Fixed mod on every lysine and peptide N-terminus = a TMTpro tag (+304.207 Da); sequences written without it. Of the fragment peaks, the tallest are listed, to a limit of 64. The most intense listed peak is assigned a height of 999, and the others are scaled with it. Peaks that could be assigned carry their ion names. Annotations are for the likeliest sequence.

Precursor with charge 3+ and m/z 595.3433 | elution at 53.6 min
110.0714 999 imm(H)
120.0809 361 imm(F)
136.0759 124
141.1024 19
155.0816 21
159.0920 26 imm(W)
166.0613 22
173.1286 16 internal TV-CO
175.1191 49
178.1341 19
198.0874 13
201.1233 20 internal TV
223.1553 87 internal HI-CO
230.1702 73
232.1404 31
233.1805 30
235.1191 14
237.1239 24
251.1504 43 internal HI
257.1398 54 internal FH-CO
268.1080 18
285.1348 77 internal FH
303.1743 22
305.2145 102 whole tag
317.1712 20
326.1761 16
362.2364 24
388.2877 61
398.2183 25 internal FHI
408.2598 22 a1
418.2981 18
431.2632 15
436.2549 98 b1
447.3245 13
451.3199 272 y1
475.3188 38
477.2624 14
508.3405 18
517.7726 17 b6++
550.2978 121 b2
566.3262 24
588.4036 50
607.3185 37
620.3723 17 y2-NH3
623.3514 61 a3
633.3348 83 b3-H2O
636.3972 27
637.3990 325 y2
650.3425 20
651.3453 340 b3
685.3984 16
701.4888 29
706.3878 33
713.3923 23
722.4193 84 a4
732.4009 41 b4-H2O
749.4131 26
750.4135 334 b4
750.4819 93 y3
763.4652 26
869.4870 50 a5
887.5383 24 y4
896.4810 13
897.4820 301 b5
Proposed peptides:
  MNTVFHIWK | near certain
Precursor mass error: -1.1 ppm; Share of listed intensity explained: 80%; Bonds covered: 8 of 8; Protein match: Protein NipSnap homolog 3A (NIPSNAP3A, Q9UFN0); Taxon: Homo sapiens; Stretches of unproven order: none

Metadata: The sample comes from Homo sapiens. Conditions of this sample: strain: LNCaP; material: nuclear lysate. Proteins were digested with trypsin. The fragmentation method was HCD, and the measurements were made on Orbitrap Exploris 480.